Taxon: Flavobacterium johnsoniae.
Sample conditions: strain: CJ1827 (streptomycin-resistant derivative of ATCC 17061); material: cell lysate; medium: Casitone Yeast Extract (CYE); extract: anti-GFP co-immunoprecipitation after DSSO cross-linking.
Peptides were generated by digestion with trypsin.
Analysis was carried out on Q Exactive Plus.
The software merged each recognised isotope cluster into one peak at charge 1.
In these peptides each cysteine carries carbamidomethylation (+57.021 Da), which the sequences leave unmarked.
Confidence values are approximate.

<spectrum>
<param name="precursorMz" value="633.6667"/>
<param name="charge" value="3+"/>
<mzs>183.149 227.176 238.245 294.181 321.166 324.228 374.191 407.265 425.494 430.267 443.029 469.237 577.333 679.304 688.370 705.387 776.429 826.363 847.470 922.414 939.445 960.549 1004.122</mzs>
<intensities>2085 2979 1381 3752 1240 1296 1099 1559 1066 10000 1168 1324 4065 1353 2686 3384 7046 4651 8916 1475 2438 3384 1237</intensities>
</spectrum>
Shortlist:
1. ENNPELEILAAQFPSVK: 90%
Modified residues: none | Theoretical neutral mass: 1897.9785 Da | Mass error: -0.1 ppm | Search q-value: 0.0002 | Measured neutral mass: 1897.978 Da
Matched peaks:
430.267 → y4
847.470 → y8
776.429 → y7
826.363 → b7
577.333 → y5
705.387 → y6
960.549 → y9
227.176 → int(IL)
688.370 → y6-NH3
939.445 → b8
922.414 → b8-NH3
679.304 → b6-H2O